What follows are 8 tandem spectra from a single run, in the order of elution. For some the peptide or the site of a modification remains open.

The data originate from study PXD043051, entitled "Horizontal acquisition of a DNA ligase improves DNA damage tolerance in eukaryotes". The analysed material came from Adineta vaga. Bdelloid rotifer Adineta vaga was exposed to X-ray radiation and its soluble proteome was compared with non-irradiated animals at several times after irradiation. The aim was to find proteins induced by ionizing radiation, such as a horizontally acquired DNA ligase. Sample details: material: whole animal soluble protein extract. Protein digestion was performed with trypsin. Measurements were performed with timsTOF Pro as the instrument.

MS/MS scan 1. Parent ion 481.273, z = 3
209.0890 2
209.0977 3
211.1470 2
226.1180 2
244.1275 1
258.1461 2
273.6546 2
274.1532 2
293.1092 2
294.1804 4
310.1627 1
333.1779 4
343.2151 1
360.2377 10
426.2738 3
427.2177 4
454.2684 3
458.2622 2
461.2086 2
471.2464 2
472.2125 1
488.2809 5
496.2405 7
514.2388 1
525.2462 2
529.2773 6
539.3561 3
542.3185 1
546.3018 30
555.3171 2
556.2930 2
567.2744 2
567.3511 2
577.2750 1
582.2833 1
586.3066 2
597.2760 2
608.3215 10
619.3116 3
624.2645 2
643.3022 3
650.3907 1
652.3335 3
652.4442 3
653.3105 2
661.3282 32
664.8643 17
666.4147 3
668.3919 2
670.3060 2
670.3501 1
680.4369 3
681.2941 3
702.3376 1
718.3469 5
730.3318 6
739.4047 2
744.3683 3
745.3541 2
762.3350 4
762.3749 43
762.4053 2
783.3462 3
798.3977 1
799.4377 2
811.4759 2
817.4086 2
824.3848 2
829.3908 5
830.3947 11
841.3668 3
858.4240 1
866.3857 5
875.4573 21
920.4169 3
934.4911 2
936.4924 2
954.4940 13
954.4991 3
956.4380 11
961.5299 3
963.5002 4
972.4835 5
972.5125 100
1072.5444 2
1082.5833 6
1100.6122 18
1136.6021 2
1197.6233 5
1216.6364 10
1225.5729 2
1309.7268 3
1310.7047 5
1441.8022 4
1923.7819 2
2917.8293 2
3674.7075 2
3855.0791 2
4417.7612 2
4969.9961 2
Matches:
  LLDKPLTDGEGKR (confidence 99%)
Mods: none; Measured neutral mass: 1440.797 Da
Ions assigned:
ion	m/z
y3	360.2377
y5	546.3018
y5^2+	273.6546
y6	661.3282
y7	762.3749
y8	875.4573
y9	972.5125
y10	1100.6122
y11^2+	608.3215
y12^2+	664.8643
b5	567.3511
b6	680.4369
b10	1082.5833
y5-NH3	529.2773
y7-H2O	744.3683
y7-NH3	745.3541
y9-H2O	954.4991
y11-H2O	1197.6233
y12-H2O	1310.7047
a5	539.3561
a6	652.4442
parent	1441.8022
internal PL	211.1470
internal PLTD	427.2177
internal LDKP	454.2684

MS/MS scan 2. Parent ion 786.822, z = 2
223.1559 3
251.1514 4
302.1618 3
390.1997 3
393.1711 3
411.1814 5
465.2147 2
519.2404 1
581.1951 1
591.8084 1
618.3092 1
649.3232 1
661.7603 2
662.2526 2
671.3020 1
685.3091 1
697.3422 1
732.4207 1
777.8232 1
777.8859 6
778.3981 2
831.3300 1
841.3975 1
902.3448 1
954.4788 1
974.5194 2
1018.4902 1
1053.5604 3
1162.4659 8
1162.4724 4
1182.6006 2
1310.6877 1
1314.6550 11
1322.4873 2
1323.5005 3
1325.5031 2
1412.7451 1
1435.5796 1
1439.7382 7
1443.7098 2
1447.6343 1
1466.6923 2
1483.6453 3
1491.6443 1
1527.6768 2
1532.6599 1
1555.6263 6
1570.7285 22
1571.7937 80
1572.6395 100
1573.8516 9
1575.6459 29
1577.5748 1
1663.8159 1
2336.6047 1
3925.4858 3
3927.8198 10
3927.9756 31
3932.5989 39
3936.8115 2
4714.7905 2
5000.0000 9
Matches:
  HLC[+57.0215]PYC[+57.0215]NYC[+57.0215]TGK (confidence 90%)
Mods: carbamidomethylation on C3, carbamidomethylation on C6 and carbamidomethylation on C9; Measured neutral mass: 1571.629 Da
Ions assigned:
ion	m/z
y4	465.2147
y7	902.3448
y9	1162.4659
y10	1322.4873
y10^2+	661.7603
y11	1435.5796
b2	251.1514
b3	411.1814
b5	671.3020
b6	831.3300
b3-H2O	393.1711
a2	223.1559
parent-H2O^2+	777.8232
parent	1572.6395
y10 13C	1323.5005

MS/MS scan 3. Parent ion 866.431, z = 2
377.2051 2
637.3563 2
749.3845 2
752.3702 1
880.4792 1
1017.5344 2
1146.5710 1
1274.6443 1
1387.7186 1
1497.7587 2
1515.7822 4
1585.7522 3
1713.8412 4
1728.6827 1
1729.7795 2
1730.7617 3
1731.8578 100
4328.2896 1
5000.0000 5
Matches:
  TDQIQEHKDFLTEK (confidence 99%)
Mods: none; Measured neutral mass: 1730.847 Da
Ions assigned:
ion	m/z
y3	377.2051
y5	637.3563
y6	752.3702
y7	880.4792
y8	1017.5344
y9	1146.5710
y10	1274.6443
y11	1387.7186
y12	1515.7822
b13	1585.7522
y12-H2O	1497.7587
y12-H2O^2+	749.3845
parent	1731.8578

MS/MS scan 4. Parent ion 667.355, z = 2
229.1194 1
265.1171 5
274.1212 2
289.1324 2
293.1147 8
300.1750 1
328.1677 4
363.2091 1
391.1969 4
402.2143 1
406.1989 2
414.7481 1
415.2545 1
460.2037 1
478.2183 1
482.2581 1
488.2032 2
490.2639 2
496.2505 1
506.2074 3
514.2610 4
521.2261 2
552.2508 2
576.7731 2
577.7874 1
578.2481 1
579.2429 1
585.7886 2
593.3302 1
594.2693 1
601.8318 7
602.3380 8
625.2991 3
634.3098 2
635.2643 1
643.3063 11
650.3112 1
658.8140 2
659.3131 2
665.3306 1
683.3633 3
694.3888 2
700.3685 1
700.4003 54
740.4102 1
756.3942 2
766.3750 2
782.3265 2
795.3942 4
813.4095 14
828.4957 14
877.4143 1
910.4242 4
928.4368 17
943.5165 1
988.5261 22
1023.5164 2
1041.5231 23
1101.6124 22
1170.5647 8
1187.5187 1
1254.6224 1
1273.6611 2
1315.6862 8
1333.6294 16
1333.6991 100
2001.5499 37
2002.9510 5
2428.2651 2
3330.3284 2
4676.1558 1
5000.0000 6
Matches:
  MTLC[+57.0215]KPLVSER (confidence 99%)
Mods: carbamidomethylation on C4; Measured neutral mass: 1332.695 Da
Ions assigned:
ion	m/z
y3	391.1969
y4	490.2639
y6	700.4003
y7	828.4957
y7^2+	414.7481
y8	988.5261
y9	1101.6124
y10^2+	601.8318
b4	506.2074
b5	634.3098
b8	943.5165
b3-H2O	328.1677
b4-H2O	488.2032
a4	478.2183
parent	1333.6991
y10^2+ 13C	602.3380
Probable second peptide in the scan: YELDGIEHTEK/2 at m/z 667.33, with b2 293.1147, b3 406.1989, y4 514.2610, b4 521.2261, b5 578.2481, y5 643.3063, y6 756.3942, y7 813.4095, y8 928.4368, y9 1041.5231, y10 1170.5647, b10 1187.5187

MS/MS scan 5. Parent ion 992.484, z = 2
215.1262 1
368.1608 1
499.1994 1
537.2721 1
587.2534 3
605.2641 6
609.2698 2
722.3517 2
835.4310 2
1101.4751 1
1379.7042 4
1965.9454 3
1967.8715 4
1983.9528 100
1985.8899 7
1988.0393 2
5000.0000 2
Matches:
  MKDTEPFNSVLLSSMER (confidence 90%)
Mods: none; Measured neutral mass: 1982.953 Da
Ions assigned:
ion	m/z
y5	609.2698
y6	722.3517
y7	835.4310
y12	1379.7042
b5	605.2641
b5-H2O	587.2534
parent	1983.9528

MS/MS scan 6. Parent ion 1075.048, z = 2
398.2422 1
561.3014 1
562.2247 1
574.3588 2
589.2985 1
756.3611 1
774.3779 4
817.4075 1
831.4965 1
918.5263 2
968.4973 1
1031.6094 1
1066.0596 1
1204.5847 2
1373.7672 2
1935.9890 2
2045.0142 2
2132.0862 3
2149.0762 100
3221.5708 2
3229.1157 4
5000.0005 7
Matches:
  AGFDVVLDKPMC[+57.0215]LSLQEAR (confidence 60%)
  something unlisted (confidence 40%)
Measured neutral mass: 2148.081 Da
Ions assigned:
ion	m/z
y10	1204.5847
b6	589.2985
b8	817.4075
a6	561.3014
parent	2149.0762

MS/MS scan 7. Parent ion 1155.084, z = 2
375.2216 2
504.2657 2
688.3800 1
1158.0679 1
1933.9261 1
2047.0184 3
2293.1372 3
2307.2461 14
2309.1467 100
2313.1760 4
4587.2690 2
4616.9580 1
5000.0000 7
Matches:
  YVLISGC[+57.0215]DTGFGHTLAIELDK (confidence 90%)
Mods: carbamidomethylation on C7; Measured neutral mass: 2308.153 Da
Ions assigned:
ion	m/z
y3	375.2216
y4	504.2657
y6	688.3800
y18	1933.9261
y19	2047.0184
parent	2309.1467

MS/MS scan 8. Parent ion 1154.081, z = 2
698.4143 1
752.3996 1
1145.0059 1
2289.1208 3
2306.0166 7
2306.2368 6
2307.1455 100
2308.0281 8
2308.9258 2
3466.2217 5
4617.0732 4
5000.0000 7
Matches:
  KLDDIINELNNASDLESTFR (confidence 60%)
  something unlisted (confidence 40%)
Measured neutral mass: 2306.147 Da
Ions assigned:
ion	m/z
y6	752.3996
b6	698.4143
parent	2307.1455